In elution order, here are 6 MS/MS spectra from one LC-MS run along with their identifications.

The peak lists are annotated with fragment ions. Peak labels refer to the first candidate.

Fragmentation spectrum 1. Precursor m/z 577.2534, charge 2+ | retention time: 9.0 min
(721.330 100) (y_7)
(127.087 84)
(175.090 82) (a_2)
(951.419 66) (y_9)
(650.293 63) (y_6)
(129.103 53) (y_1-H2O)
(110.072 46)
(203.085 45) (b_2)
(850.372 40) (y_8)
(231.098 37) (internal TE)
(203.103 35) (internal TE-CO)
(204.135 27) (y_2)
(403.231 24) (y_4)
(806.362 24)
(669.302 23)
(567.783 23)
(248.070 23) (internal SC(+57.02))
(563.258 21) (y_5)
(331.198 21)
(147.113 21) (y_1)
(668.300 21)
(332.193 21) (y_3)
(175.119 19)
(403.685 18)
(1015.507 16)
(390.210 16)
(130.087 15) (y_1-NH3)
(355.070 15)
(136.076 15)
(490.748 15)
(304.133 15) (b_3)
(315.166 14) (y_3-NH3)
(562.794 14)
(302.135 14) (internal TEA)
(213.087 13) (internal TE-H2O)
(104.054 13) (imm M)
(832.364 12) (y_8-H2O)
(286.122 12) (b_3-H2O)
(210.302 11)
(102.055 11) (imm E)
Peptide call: AMTEASC(+57.02)AQGK
Confidence: very high
PTMs: carbamidomethylation on C7
Error: +1.6 ppm
Observed mass: 1152.492 Da

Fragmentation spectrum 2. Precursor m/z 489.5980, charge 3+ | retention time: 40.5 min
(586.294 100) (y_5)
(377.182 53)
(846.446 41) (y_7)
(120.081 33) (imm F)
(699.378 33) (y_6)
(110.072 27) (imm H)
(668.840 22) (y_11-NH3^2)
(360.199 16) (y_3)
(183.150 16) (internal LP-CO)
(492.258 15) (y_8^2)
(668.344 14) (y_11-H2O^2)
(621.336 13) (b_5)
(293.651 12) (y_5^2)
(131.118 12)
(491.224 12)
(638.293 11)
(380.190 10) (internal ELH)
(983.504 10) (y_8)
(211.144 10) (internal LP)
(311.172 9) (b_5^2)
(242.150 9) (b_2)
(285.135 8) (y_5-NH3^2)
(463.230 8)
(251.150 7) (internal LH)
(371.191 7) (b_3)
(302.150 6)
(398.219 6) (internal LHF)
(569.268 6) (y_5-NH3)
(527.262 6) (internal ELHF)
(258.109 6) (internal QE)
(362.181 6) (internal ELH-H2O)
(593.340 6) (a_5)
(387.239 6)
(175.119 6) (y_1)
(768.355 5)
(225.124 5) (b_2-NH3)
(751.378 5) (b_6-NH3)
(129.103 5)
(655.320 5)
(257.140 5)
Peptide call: IQELHFLPEQGR
Confidence: very high
PTMs: none
Error: +3.0 ppm
Observed mass: 1465.772 Da

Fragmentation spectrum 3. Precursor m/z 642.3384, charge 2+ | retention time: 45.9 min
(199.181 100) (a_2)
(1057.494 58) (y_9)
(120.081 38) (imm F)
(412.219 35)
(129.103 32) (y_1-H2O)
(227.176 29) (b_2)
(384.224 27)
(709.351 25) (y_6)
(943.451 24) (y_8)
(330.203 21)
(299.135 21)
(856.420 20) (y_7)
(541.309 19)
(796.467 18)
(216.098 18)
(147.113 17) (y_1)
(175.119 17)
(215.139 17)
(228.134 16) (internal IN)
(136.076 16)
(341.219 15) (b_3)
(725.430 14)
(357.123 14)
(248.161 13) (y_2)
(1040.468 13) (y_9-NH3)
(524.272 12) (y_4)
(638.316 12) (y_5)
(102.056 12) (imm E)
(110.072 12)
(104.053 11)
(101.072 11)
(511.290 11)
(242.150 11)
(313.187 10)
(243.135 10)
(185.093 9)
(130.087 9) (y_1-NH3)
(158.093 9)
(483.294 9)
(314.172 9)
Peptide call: IINSFANFETK
Confidence: very high
PTMs: none
Error: +5.1 ppm
Observed mass: 1282.662 Da

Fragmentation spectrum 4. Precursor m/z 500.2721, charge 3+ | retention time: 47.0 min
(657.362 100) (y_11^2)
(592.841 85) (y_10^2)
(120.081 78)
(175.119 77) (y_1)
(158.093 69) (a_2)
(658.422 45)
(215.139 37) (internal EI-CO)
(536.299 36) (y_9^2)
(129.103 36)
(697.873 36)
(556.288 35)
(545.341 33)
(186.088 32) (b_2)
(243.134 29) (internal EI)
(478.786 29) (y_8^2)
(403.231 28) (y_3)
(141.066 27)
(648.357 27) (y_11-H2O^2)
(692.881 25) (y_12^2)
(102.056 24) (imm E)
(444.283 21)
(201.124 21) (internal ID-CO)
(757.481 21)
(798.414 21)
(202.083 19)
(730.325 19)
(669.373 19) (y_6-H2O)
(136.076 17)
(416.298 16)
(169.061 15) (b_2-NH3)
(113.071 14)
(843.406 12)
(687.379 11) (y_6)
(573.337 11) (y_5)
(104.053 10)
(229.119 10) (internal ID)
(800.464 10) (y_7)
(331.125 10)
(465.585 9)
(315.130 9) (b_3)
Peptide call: NAEIDRLNGILDR
Confidence: very high
PTMs: none
Error: +3.0 ppm
Observed mass: 1497.794 Da

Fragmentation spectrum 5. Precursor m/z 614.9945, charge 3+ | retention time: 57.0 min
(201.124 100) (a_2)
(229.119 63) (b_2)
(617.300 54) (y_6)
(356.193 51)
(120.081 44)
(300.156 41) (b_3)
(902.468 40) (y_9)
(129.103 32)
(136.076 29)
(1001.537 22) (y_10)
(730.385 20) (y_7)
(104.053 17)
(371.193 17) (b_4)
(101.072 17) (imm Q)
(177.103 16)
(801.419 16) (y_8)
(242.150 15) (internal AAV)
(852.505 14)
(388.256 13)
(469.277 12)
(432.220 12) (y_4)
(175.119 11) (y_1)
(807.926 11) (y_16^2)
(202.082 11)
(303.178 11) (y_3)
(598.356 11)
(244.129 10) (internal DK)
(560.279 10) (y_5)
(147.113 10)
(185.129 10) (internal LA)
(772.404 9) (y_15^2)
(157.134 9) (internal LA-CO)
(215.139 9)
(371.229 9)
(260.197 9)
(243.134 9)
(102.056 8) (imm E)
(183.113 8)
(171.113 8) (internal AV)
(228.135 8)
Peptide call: DLAAVEDKVTALGQEAGR
Confidence: very high
PTMs: none
Error: +7.2 ppm
Observed mass: 1841.962 Da

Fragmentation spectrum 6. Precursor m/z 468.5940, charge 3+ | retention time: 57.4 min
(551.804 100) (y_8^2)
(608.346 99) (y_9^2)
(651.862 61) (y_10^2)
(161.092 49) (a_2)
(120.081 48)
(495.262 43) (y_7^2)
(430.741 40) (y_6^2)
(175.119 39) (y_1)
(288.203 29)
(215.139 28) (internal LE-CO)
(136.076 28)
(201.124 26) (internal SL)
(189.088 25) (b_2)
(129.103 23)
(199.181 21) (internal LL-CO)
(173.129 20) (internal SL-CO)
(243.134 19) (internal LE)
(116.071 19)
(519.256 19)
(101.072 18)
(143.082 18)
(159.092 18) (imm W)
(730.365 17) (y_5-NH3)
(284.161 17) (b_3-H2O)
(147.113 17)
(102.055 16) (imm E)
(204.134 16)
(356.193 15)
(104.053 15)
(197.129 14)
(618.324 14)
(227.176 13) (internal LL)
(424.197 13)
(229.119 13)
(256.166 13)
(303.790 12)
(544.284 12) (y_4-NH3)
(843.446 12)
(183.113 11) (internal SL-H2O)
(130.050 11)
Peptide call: TSLLELWETRR
Confidence: very high
PTMs: none
Error: +2.4 ppm
Observed mass: 1402.760 Da

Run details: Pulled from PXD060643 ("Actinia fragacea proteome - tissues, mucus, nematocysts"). Species sampled: Actinia fragacea. Conditions of this sample: extract: SDT buffer protein extract, trypsin digest. Digestion enzyme: trypsin. Fragmentation: HCD; instrument: Q Exactive HF.